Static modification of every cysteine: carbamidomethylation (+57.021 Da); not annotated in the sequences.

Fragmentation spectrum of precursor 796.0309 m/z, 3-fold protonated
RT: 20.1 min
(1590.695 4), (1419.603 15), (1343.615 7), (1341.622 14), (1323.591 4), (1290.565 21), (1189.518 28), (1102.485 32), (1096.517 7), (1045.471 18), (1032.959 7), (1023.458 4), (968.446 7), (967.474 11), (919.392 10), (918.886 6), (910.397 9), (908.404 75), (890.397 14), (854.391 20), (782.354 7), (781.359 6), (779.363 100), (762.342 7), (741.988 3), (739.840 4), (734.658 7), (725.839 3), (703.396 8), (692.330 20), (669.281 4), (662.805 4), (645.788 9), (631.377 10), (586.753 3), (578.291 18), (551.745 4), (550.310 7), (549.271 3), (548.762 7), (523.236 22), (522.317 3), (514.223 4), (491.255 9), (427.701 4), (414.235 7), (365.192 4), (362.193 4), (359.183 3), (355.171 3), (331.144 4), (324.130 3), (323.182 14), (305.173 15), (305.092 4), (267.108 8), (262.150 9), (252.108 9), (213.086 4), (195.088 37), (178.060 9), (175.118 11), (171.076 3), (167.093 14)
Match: KGHGGLSCGLETSGHESNSTQSR (0.99)
Chemical formula: C93H152N34O38S
Backbone bonds with an ion: 15 of 22
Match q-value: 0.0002
Stretches of unproven order: K1-H3, G4-L6, S7-G9, T20-Q21
Annotation: 167.093 is internal GH-CO, 175.118 is y1, 195.088 is internal GH, 252.108 is internal GHG, 262.150 is y2, 267.108 is internal HE, 305.092 is internal SCG, 305.173 is b3-H2O, 323.182 is b3, 324.130 is internal GHE, 331.144 is internal CGL, 362.193 is b4-H2O, 365.192 is internal HGGL, 427.701 is b9 2+, 491.255 is y4, 522.317 is a6, 523.236 is y9 2+, 548.762 is b11 2+, 550.310 is b6, 551.745 is y10 2+, 578.291 is y5, 586.753 is y11-NH3 2+, 645.788 is y12 2+, 662.805 is b14-NH3 2+, 692.330 is y6, 739.840 is b15 2+, 762.342 is y7-NH3, 779.363 is y7, 854.391 is b9, 890.397 is y8-H2O, 908.404 is y8, 918.886 is y17 2+, 919.392 is y17 2+ isotope, 967.474 is b10, 1023.458 is y20-H2O 2+, 1045.471 is y9, 1096.517 is b11, 1102.485 is y10, 1189.518 is y11, 1290.565 is y12, 1341.622 is b14, 1419.603 is y13, 1590.695 is b16-NH3

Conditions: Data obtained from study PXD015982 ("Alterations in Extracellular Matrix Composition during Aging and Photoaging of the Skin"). The sample was sourced from Homo sapiens. Sample details: material: skin, hip. Digestion protease: trypsin. These spectra were measured on LTQ Orbitrap Velos.